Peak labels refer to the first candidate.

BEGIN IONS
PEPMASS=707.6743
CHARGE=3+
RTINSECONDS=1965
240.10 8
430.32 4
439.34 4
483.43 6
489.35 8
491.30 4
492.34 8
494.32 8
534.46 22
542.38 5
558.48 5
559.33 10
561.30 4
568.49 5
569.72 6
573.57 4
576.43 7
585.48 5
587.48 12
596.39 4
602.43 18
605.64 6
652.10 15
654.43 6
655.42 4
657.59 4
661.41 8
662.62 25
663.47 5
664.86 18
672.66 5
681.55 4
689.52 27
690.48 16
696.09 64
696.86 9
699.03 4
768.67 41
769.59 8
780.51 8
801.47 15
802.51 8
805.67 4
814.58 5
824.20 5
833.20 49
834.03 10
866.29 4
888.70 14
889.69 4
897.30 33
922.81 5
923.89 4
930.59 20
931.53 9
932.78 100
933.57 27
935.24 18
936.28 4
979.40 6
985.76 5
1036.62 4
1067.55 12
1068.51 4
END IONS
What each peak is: 494.32 y4, 654.43 y5 +C[+57.0215], 801.47 y6 +F, 930.59 y7 +E, 1067.55 y8 +H, 534.46 y8++, 605.64 y10++ +AA, 662.62 y11++ +N, 768.67 y13++ +LV, 833.20 y14++ +E, 897.30 y15++ +Q, 932.78 y16++ +A, 664.86 y17+++ +K, 492.34 b9++, 814.58 b14++, 240.10 b2-H2O, 439.34 b4-H2O, 780.51 b7-H2O, 1036.62 b10-H2O, 587.48 b11-H2O++, 652.10 b12-H2O++, 802.51 y6 13C, 931.53 y7 13C, 1068.51 y8 13C
Proposed peptide: EKAQELVNAAHEFC[+57.0215]PYSK
Match confidence: confident, 99%
Mods: carbamidomethylation on C14
Formula: C93H141N25O30S
Backbone bonds with an ion: 13 of 17
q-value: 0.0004
From protein: Organic hydroperoxide resistance protein OhrB (ohrB, P80242)
Residues: 106-123
Taxon: Bacillus subtilis

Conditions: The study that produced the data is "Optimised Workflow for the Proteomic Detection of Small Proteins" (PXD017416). The sample is from Bacillus subtilis subsp. subtilis str. 168. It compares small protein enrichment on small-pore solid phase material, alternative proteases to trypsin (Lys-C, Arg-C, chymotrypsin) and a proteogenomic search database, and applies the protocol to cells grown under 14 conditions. The sample: strain: 168 trp+; material: cells (intracellular proteins); extract: Arg-C digest; method: LTQ Orbitrap Elite, CID. Digestion: trypsin. Precursors were fragmented using CID. Expect fragment mass errors of up to 0.5 m/z.